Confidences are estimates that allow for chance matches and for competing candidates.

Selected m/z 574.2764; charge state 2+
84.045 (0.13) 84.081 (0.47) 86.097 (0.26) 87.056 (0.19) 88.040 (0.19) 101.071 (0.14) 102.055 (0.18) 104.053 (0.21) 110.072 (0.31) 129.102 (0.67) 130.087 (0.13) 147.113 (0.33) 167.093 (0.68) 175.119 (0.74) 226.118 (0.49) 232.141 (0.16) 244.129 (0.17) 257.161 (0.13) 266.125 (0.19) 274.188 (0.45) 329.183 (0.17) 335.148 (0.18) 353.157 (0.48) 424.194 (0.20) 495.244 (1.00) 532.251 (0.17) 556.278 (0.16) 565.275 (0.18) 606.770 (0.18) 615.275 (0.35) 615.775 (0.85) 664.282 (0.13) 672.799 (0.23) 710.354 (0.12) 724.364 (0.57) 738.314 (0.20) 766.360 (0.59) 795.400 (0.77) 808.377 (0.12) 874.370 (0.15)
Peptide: SAH(cam)AGTYEVR (highly likely, 90%)
Molecular formula: C48H74N16O17 | Calculated monoisotopic mass: 1146.5418 Da | Explained intensity: 42% | Cleavages seen: 5 of 9 | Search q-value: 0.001
Peak labels: 175.119 (y1 +R); 274.188 (y2 +V); 724.364 (y6); 795.400 (y7 +A); 495.244 (y8++ +H(cam)); 353.157 (b3 +SAH(cam)); 424.194 (b4 +A); 874.370 (b8); 257.161 (y2-NH3); 335.148 (b3-H2O); 565.275 (p-H2O++); 84.045 (imm(E-H2O)); 102.055 (imm(E)); 110.072 (imm(H))

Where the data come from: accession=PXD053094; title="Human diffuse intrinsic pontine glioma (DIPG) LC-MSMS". The sample was prepared from Homo sapiens. Experimental condition: material: anti-Flag immunoprecipitate from whole-cell lysate; extract: Flag affinity pull-down, SDS-PAGE gel bands. Digestion enzyme: trypsin. The peptide ions were fragmented by HCD; the mass spectrometer was Q Exactive HF.